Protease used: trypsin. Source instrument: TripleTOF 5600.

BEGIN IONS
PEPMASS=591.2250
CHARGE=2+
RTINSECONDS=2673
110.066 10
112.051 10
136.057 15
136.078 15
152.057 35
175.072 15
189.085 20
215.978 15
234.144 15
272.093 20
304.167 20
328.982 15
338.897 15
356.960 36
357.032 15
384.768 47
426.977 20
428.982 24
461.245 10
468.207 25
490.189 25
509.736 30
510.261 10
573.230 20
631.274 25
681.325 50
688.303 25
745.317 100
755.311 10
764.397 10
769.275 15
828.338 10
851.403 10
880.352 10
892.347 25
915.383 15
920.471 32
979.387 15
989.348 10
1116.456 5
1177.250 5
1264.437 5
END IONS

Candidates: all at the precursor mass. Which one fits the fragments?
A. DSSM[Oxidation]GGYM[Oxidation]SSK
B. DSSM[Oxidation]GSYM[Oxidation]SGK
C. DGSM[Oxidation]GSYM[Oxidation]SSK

A

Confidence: secure
Annotation:
136.078 → Y immonium
175.072 → a2
234.144 → y2
272.093 → b3-H2O
468.207 → y4
490.189 → y9^2
631.274 → y5
688.303 → y6
745.317 → y7
892.347 → y8
915.383 → y9-CH4SO
979.387 → y9